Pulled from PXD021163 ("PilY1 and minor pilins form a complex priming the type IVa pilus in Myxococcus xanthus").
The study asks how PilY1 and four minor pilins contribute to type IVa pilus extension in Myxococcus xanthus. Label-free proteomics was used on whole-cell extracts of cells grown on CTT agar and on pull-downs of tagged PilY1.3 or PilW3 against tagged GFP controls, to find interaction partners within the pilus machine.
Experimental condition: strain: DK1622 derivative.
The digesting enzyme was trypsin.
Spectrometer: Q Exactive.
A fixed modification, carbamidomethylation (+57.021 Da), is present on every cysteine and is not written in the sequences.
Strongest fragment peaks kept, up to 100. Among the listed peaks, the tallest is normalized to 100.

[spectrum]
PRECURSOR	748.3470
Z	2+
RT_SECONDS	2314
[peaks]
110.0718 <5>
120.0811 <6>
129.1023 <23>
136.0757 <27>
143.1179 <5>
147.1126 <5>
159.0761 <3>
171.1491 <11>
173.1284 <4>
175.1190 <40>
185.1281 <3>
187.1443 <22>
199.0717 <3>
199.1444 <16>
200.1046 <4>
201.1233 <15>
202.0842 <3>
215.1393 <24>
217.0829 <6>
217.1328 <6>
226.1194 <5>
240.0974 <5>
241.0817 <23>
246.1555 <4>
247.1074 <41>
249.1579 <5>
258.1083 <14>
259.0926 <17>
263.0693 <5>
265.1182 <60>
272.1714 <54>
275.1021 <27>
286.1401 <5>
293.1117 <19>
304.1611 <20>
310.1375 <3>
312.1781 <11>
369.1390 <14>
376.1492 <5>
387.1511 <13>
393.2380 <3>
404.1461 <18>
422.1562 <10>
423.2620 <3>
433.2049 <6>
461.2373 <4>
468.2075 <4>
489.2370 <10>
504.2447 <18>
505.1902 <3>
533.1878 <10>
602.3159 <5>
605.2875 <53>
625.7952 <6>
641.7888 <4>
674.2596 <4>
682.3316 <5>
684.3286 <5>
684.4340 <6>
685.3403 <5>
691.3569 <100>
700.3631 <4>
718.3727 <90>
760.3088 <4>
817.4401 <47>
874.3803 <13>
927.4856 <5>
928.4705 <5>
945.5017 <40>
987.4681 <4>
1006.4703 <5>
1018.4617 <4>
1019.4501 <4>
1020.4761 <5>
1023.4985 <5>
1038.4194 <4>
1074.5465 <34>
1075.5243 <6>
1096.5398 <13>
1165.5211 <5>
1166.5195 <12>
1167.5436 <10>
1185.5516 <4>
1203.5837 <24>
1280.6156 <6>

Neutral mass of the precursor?
Mass (neutral) 1494.679 Da, computed as (m/z − 1.00728) × 2.

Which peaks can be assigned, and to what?
136.0757 [immonium Y], 175.1190 [y1], 187.1443 [internal LT-CO], 215.1393 [internal LT], 240.0974 [internal EQ-H2O], 241.0817 [internal EE-H2O], 258.1083 [internal EQ], 259.0926 [internal EE], 265.1182 [a2], 275.1021 [b2-H2O], 293.1117 [b2], 304.1611 [y2], 369.1390 [internal EEQ-H2O], 387.1511 [internal EEQ], 404.1461 [b3-H2O], 422.1562 [b3], 433.2049 [y3], 504.2447 [y4], 533.1878 [b4-H2O], 605.2875 [y5], 700.3631 [y6-H2O], 718.3727 [y6], 760.3088 [b6-H2O], 817.4401 [y7], 874.3803 [b7-NH3], 927.4856 [y8-H2O], 928.4705 [y8-NH3], 945.5017 [y8], 1074.5465 [y9], 1203.5837 [y10]

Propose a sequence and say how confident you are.
EYEEQVLTAEER, 99%

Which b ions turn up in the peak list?
b2 and b3.

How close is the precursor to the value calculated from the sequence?
Calculated m/z 748.3492 implies an error of -2.9 ppm.

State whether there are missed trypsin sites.
No, none.

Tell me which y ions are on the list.
y1, y2, y3, y4, y5, y6, y7, y8, y9 and y10.